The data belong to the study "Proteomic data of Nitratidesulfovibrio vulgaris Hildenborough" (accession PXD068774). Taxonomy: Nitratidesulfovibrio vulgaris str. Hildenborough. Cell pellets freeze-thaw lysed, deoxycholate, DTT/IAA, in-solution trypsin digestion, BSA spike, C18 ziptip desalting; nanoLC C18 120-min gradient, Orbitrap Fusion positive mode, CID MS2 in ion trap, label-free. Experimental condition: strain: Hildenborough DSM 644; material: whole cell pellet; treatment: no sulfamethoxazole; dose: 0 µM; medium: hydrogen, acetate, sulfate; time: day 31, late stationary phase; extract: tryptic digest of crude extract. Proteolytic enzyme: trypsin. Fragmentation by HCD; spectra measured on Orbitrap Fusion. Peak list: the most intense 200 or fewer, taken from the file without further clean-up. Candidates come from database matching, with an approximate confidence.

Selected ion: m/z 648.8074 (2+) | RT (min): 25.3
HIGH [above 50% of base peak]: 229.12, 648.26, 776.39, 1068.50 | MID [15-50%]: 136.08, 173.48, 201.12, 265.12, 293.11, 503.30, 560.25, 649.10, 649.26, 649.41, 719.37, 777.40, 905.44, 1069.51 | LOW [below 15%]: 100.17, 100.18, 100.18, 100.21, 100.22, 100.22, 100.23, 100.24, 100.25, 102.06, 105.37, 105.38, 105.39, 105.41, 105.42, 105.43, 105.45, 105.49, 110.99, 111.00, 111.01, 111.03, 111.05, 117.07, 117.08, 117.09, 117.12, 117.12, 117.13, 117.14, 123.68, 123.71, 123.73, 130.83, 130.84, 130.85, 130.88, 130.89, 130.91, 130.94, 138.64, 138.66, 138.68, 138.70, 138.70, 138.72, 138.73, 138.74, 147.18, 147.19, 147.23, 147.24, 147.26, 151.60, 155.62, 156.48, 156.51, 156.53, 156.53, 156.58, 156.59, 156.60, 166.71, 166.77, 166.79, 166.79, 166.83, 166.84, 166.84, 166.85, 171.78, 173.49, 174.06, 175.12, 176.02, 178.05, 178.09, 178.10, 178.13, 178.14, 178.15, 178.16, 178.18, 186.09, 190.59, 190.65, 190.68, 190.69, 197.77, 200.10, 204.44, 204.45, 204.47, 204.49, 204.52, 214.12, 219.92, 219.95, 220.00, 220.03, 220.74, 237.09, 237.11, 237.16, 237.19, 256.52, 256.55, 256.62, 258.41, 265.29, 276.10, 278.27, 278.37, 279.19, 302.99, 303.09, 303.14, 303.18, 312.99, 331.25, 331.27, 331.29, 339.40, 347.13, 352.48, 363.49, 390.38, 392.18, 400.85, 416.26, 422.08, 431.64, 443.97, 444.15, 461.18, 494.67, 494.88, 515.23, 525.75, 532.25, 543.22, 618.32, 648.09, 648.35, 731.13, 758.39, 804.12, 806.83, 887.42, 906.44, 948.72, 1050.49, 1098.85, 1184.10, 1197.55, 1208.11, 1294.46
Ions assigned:
102.06 immonium E
136.08 immonium Y
175.12 y1
201.12 a2
229.12 b2
265.12 internal-EY-CO
293.11 internal-EY
303.18 y3
392.18 b3
416.26 y4
503.30 y5
525.75 y10-H2O++
618.32 y6
719.37 y7
758.39 y8-H2O
776.39 y8
777.40 y8 13C
887.42 y9-H2O
905.44 y9
906.44 y9 13C
1050.49 y10-H2O
1068.50 y10
1069.51 y10 13C
1197.55 y11
Likeliest peptide: VEYEGTDSIGAR (prob. 99%)
Mods: none; Molecular formula: C54H85N15O22; Theoretical neutral mass: 1295.5994 Da; Intensity explained: 41%; Backbone bonds with an ion: 10 of 11; From protein: Lipoprotein (DVU_0741, Q72E38); Protein positions: 50-61; Species: Nitratidesulfovibrio vulgaris; Observed mass: 1295.600 Da; Termini: one end was not made by the enzyme